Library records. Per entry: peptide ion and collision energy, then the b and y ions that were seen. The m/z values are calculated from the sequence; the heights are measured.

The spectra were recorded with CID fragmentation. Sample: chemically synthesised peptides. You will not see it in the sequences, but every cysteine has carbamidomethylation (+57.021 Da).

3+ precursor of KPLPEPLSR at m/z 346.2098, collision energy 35
131.579 (1) (y2^2)
170.123 (1) (b3^2)
175.119 (2) (y1)
188.121 (1) (y3^2)
218.650 (4) (b4^2)
226.155 (41) (b2)
236.648 (100) (y4^2)
262.151 (12) (y2)
283.171 (39) (b5^2)
301.169 (1) (y5^2)
331.697 (9) (b6^2)
339.239 (15) (b3)
349.695 (1) (y6^2)
375.235 (13) (y3)
388.239 (10) (b7^2)
406.237 (15) (y7^2)
431.755 (1) (b8^2)
436.292 (5) (b4)
454.764 (2) (y8^2)
472.288 (76) (y4)
565.334 (55) (b5)
601.330 (1) (y5)
662.387 (1) (b6)
698.383 (1) (y6)

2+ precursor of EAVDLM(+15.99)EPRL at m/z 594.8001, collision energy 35
201.087 (7) (b2)
288.203 (6) (y2)
300.155 (8) (b3)
331.171 (2) (y5^2)
385.256 (100) (y3)
387.713 (8) (y6^2)
415.182 (5) (b4)
445.226 (24) (y7^2)
494.760 (54) (y8^2)
514.298 (84) (y4)
528.266 (19) (b5)
529.253 (31) (b9^2)
530.279 (4) (y9^2)
661.334 (85) (y5)
675.302 (12) (b6)
774.418 (32) (y6)
804.344 (13) (b7)
889.445 (59) (y7)
901.397 (1) (b8)
988.513 (12) (y8)
1057.498 (1) (b9)
1059.550 (1) (y9)

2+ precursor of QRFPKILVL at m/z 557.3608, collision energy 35
231.170 (9) (y2)
265.148 (1) (b4^2)
285.167 (9) (b2)
293.220 (1) (y5^2)
329.195 (1) (b5^2)
344.254 (2) (y3)
385.737 (9) (b6^2)
415.281 (5) (y7^2)
432.235 (14) (b3)
442.279 (35) (b7^2)
457.338 (1) (y4)
491.813 (100) (b8^2)
493.331 (2) (y8^2)
529.288 (6) (b4)
585.433 (1) (y5)
657.383 (19) (b5)
682.486 (2) (y6)
770.467 (27) (b6)
829.555 (2) (y7)
883.551 (18) (b7)
982.620 (1) (b8)
985.656 (1) (y8)

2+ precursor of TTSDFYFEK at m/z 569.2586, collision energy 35
203.103 (20) (b2)
276.155 (2) (y2)
290.135 (1) (b3)
367.181 (1) (y5^2)
405.162 (4) (b4)
423.224 (7) (y3)
468.211 (3) (y7^2)
518.735 (5) (y8^2)
552.230 (37) (b5)
586.287 (9) (y4)
715.293 (2) (b6)
733.356 (9) (y5)
848.383 (10) (y6)
862.362 (1) (b7)
935.415 (100) (y7)
991.404 (2) (b8)
1036.462 (2) (y8)

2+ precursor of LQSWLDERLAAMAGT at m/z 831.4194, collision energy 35
242.150 (2) (b2)
248.124 (1) (y3)
329.182 (2) (b3)
379.165 (11) (y4)
450.202 (11) (y5)
460.237 (1) (y9^2)
515.261 (4) (b4)
521.239 (3) (y6)
571.304 (2) (b9^2)
574.292 (1) (y11^2)
606.822 (6) (b10^2)
628.345 (7) (b5)
634.323 (4) (y7)
642.341 (39) (b11^2)
667.332 (1) (y12^2)
707.861 (80) (b12^2)
710.848 (3) (y13^2)
743.372 (100) (b6)
743.380 (100) (b13^2)
771.890 (46) (b14^2)
774.877 (2) (y14^2)
790.424 (8) (y8)
872.415 (2) (b7)
919.467 (11) (y9)
1028.516 (9) (b8)
1034.494 (15) (y10)
1141.600 (16) (b9)
1147.578 (8) (y11)
1212.637 (64) (b10)
1283.674 (46) (b11)
1333.657 (4) (y12)
1414.715 (26) (b12)
1420.689 (12) (y13)
1485.752 (5) (b13)
1542.773 (1) (b14)

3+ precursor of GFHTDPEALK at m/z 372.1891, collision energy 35
147.113 (2) (y1)
166.121 (1) (y3^2)
171.582 (1) (b3^2)
205.097 (1) (b2)
222.106 (1) (b4^2)
230.642 (1) (y4^2)
260.197 (4) (y2)
279.168 (100) (y5^2)
279.619 (100) (b5^2)
328.145 (12) (b6^2)
331.234 (35) (y3)
336.682 (1) (y6^2)
342.156 (1) (b3)
387.206 (1) (y7^2)
392.667 (22) (b7^2)
428.185 (7) (b8^2)
443.204 (2) (b4)
455.735 (4) (y8^2)
460.277 (6) (y4)
484.727 (2) (b9^2)
529.269 (1) (y9^2)
557.329 (17) (y5)
558.231 (37) (b5)
655.283 (1) (b6)
672.356 (1) (y6)
773.404 (1) (y7)
784.326 (1) (b7)
855.363 (1) (b8)

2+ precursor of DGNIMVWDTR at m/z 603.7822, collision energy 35
173.056 (1) (b2)
175.119 (1) (y1)
276.167 (11) (y2)
287.099 (20) (b3)
338.674 (1) (y5^2)
391.194 (17) (y3)
400.183 (25) (b4)
404.195 (1) (y6^2)
460.737 (2) (y7^2)
517.758 (5) (y8^2)
531.223 (22) (b5)
546.269 (5) (y9^2)
577.273 (65) (y4)
630.292 (27) (b6)
676.341 (45) (y5)
807.382 (100) (y6)
816.371 (10) (b7)
920.466 (13) (y7)
931.398 (8) (b8)
1032.446 (3) (b9)
1034.509 (1) (y8)
1091.530 (1) (y9)

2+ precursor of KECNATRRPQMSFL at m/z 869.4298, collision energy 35
258.145 (6) (b2)
279.170 (1) (y2)
366.202 (1) (y3)
418.175 (1) (b3)
497.243 (6) (y4)
532.218 (6) (b4)
557.283 (10) (b9^2)
568.306 (12) (y9^2)
603.255 (4) (b5)
621.312 (11) (b10^2)
625.301 (22) (y5)
704.303 (11) (b6)
722.354 (15) (y6)
730.348 (12) (b12^2)
803.883 (94) (b13^2)
805.382 (100) (y13^2)
860.404 (74) (b7)
878.455 (6) (y7)
1016.505 (13) (b8)
1034.556 (9) (y8)
1113.558 (1) (b9)
1135.604 (18) (y9)
1206.641 (12) (y10)
1241.617 (1) (b10)
1320.684 (8) (y11)
1372.657 (1) (b11)
1459.689 (1) (b12)
1480.715 (3) (y12)
1606.758 (1) (b13)
1609.757 (2) (y13)

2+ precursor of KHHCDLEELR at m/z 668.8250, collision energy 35
266.161 (4) (b2)
288.203 (7) (y2)
330.190 (1) (y5^2)
387.703 (1) (y6^2)
396.185 (1) (b6^2)
403.220 (2) (b3)
417.246 (3) (y3)
467.719 (1) (y7^2)
536.248 (17) (y8^2)
546.288 (5) (y4)
563.251 (1) (b4)
604.777 (100) (y9^2)
659.372 (80) (y5)
678.278 (3) (b5)
774.399 (3) (y6)
791.362 (1) (b6)
920.404 (2) (b7)
934.430 (15) (y7)
1049.447 (9) (b8)
1071.489 (31) (y8)
1162.531 (2) (b9)
1208.548 (2) (y9)

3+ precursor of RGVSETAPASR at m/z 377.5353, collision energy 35
157.103 (1) (b3^2)
167.098 (1) (y3^2)
175.119 (1) (y1)
200.619 (1) (b4^2)
215.624 (56) (y4^2)
251.143 (5) (y5^2)
262.151 (2) (y2)
265.140 (1) (b5^2)
301.666 (4) (y6^2)
313.198 (1) (b3)
315.664 (4) (b6^2)
333.188 (8) (y3)
351.182 (64) (b7^2)
399.709 (1) (b8^2)
400.230 (1) (b4)
430.241 (100) (y4)
435.227 (1) (b9^2)
478.743 (1) (b10^2)
487.749 (1) (y10^2)
501.278 (3) (y5)
529.273 (3) (b5)
602.326 (1) (y6)
630.321 (7) (b6)
701.358 (20) (b7)
731.368 (1) (y7)
798.410 (1) (b8)

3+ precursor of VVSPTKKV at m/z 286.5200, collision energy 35
118.086 (1) (y1)
199.144 (16) (b2)
238.166 (1) (y4^2)
246.181 (1) (y2)
286.176 (1) (b3)
286.692 (1) (y5^2)
330.208 (92) (y6^2)
370.737 (6) (b7^2)
374.276 (1) (y3)
379.742 (100) (y7^2)
383.229 (1) (b4)
475.324 (1) (y4)
484.277 (1) (b5)
572.377 (1) (y5)
612.372 (1) (b6)
659.409 (1) (y6)

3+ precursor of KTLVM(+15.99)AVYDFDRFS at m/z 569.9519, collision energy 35
172.121 (1) (b3^2)
205.113 (1) (y3^2)
230.150 (1) (b2)
253.118 (8) (y2)
295.173 (5) (b5^2)
330.691 (8) (b6^2)
336.161 (7) (y5^2)
343.234 (2) (b3)
380.225 (36) (b7^2)
393.674 (10) (y6^2)
409.219 (8) (y3)
442.302 (7) (b4)
461.757 (17) (b8^2)
475.206 (32) (y7^2)
519.270 (33) (b9^2)
524.246 (28) (y4)
560.259 (15) (y9^2)
589.338 (6) (b5)
592.805 (11) (b10^2)
633.777 (2) (y10^2)
650.318 (8) (b11^2)
660.375 (26) (b6)
671.315 (27) (y5)
683.311 (2) (y11^2)
728.369 (66) (b12^2)
739.853 (1) (y12^2)
759.443 (41) (b7)
786.342 (31) (y6)
790.377 (5) (y13^2)
801.903 (100) (b13^2)
922.507 (7) (b8)
949.405 (45) (y7)
1037.534 (6) (b9)
1048.473 (1) (y8)
1119.510 (1) (y9)

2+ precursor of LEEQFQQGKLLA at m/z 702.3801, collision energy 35
203.139 (2) (y2)
243.134 (2) (b2)
315.203 (1) (y6^2)
316.223 (2) (y3)
372.177 (1) (b3)
444.318 (3) (y4)
452.766 (1) (y8^2)
500.235 (5) (b4)
501.340 (7) (y5)
516.795 (1) (y9^2)
544.772 (9) (b9^2)
581.317 (6) (y10^2)
601.314 (81) (b10^2)
629.398 (5) (y6)
645.838 (1) (y11^2)
647.304 (6) (b5)
657.856 (100) (b11^2)
757.457 (5) (y7)
775.362 (8) (b6)
903.421 (9) (b7)
904.525 (4) (y8)
960.442 (4) (b8)
1032.584 (1) (y9)
1088.537 (11) (b9)
1161.626 (2) (y10)
1201.621 (14) (b10)

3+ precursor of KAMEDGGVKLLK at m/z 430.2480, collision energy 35
147.113 (7) (y1)
187.144 (3) (y3^2)
200.139 (1) (b2)
251.192 (1) (y4^2)
260.197 (2) (y2)
288.128 (1) (b5^2)
300.726 (2) (y5^2)
329.237 (2) (y6^2)
331.180 (2) (b3)
345.150 (1) (b7^2)
357.747 (86) (y7^2)
373.281 (5) (y3)
415.261 (9) (y8^2)
458.731 (1) (b9^2)
460.222 (2) (b4)
479.782 (4) (y9^2)
501.376 (5) (y4)
515.273 (4) (b10^2)
545.302 (26) (y10^2)
571.816 (11) (b11^2)
575.249 (18) (b5)
580.821 (100) (y11^2)
600.444 (1) (y5)
632.271 (1) (b6)
657.466 (1) (y6)
689.292 (2) (b7)
714.487 (3) (y7)
788.361 (2) (b8)
829.514 (2) (y8)
916.456 (1) (b9)
958.557 (2) (y9)
1029.540 (1) (b10)
1089.597 (1) (y10)